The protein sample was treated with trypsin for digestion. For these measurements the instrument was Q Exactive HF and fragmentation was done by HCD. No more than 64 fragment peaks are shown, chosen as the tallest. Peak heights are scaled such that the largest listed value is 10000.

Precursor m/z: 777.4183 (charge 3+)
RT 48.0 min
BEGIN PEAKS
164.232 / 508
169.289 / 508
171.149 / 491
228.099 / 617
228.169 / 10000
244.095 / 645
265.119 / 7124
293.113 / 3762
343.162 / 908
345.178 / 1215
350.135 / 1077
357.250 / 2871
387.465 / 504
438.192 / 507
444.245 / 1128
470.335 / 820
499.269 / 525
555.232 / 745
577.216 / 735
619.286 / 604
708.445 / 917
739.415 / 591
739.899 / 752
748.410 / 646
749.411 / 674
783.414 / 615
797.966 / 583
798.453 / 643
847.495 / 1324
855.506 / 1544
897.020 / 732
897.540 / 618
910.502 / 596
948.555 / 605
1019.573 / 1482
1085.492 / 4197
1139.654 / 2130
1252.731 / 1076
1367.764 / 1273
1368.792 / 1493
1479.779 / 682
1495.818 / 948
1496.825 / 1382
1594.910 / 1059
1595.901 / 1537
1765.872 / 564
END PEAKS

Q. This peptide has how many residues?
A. Peptide length = 21 residues.

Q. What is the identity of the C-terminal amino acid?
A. The residue is lysine (K).

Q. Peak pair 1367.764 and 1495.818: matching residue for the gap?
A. The residue mass of glutamine (Q) is 128.059, which matches the gap of 128.054.

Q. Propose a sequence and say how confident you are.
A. YEGSTVVVQDLGNIFTHLPLK
Confidence: 0.99

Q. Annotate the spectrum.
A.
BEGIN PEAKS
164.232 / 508 n/a
169.289 / 508 n/a
171.149 / 491 n/a
228.099 / 617 n/a
228.169 / 10000 n/a
244.095 / 645 internal-QD
265.119 / 7124 a2
293.113 / 3762 b2
343.162 / 908 internal-VQD
345.178 / 1215 internal-GSTV
350.135 / 1077 b3
357.250 / 2871 y3
387.465 / 504 n/a
438.192 / 507 n/a
444.245 / 1128 n/a
470.335 / 820 y4
499.269 / 525 internal-IFTH
555.232 / 745 n/a
577.216 / 735 n/a
619.286 / 604 n/a
708.445 / 917 y6
739.415 / 591 y13-18(2+)
739.899 / 752 y13-17(2+)
748.410 / 646 y13(2+)
749.411 / 674 n/a
783.414 / 615 n/a
797.966 / 583 y14(2+)
798.453 / 643 n/a
847.495 / 1324 y15(2+)
855.506 / 1544 y7
897.020 / 732 y16(2+)
897.540 / 618 n/a
910.502 / 596 n/a
948.555 / 605 n/a
1019.573 / 1482 y19(2+)
1085.492 / 4197 n/a
1139.654 / 2130 y10
1252.731 / 1076 y11
1367.764 / 1273 y12
1368.792 / 1493 n/a
1479.779 / 682 n/a
1495.818 / 948 y13
1496.825 / 1382 y13 isotope
1594.910 / 1059 y14
1595.901 / 1537 y14 isotope
1765.872 / 564 n/a
END PEAKS

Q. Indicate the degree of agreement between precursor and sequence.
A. Theoretical m/z = 777.4179, thus error = +0.5 ppm.

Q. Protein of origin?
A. Carboxypeptidase (CTSA, F6QJ78), residues 346 to 366 (other genes whose proteins hold it: 1).

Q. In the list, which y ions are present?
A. y3, y4, y6, y7, y10, y11, y12, y13, y14, y15, y16 and y19.

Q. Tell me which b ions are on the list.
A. b2 and b3.